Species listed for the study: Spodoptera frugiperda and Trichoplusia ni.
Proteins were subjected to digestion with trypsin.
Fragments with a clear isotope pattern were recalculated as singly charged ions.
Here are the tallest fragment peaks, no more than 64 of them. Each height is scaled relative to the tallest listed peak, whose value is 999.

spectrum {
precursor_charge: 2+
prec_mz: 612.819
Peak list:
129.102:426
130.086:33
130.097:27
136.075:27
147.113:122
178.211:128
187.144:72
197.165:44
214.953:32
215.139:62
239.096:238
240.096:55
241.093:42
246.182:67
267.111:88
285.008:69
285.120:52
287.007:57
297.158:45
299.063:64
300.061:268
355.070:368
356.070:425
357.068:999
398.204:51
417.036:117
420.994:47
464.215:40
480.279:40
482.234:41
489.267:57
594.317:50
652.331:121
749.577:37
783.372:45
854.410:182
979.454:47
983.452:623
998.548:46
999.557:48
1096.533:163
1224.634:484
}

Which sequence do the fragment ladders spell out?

Since the precursor at m/z 612.819 has charge 2+, its neutral mass is 1223.623 Da.

y ions in order from the C-terminus, measured from water plus a proton (19.018):
y1 147.113: +128.095 = K
y2 246.182: +99.069 = V
y(n) 489.267: +243.085 = possibly D + Q, or E + N, or G + W
y(n) 652.331: +163.064 = Y
y(n) 783.372: +131.041 = M
y(n) 854.410: +71.038 = A
y(n) 983.452: +129.042 = E
y(n) 1096.533: +113.081 = L/I
Subtracting the last y ion from MH+: 128.10 = K

What the steps support is KLEAMY<gap 243.085>VK; they leave the rest open. Any L could be I.

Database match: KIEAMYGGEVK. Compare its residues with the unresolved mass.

243.085 = GGE (calculated 243.086)
Total: 1223.622 Da calculated, 1223.623 Da from the precursor.

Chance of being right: 99%
Explained peaks: 129.10: y1-H2O, 130.09: y1-NH3, 136.08: immonium Y, 147.11: y1, 246.18: y2, 489.27: y5, 652.33: y6, 783.37: y7, 854.41: y8, 979.45: b9, 983.45: y9, 1096.53: y10, 1224.63: precursor